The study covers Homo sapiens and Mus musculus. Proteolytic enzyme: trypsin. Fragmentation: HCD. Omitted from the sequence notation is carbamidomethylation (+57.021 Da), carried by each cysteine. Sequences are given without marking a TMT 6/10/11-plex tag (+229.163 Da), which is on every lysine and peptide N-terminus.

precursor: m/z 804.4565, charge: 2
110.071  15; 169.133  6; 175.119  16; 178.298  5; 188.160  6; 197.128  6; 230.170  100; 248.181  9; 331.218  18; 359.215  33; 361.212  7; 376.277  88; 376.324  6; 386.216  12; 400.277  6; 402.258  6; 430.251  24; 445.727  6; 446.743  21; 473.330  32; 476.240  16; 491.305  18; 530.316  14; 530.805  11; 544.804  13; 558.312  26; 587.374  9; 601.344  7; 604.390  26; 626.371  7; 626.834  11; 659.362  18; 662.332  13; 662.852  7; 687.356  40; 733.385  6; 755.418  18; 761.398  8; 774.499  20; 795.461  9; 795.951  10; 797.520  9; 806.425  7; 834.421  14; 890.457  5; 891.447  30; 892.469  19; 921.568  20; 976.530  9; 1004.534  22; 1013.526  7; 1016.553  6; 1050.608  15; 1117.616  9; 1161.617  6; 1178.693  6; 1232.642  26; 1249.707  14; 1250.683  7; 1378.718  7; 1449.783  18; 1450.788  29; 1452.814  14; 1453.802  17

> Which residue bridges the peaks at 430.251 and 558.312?
The two peaks differ by 128.061; this matches glutamine (Q), residue mass 128.059.

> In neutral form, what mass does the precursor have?
1606.898 Da, obtained as 2 × (m/z − 1.00728).

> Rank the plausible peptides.
EAQEFGILDK
How sure: secure, 99%
Alternative assignments: none close

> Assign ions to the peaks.
230.170 [whole tag], 331.218 [a1], 359.215 [b1], 376.277 [y1], 402.258 [a2], 430.251 [b2], 491.305 [y2], 530.316 [a3], 558.312 [b3], 604.390 [y3], 659.362 [a4], 687.356 [b4], 774.499 [y5], 795.461 [precursor-18(2+)], 795.951 [precursor-17(2+)], 806.425 [a5], 834.421 [b5], 891.447 [b6], 921.568 [y6], 976.530 [a7], 1004.534 [b7], 1050.608 [y7], 1117.616 [b8], 1232.642 [b9], 1249.707 [y9]

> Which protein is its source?
ATP-dependent Clp protease proteolytic subunit, mitochondrial (CLPP, Q16740, Homo sapiens), residues 234 to 243; the same sequence is also encoded elsewhere (other genes: 1).

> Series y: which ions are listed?
y1, y2, y3, y5, y6, y7 and y9.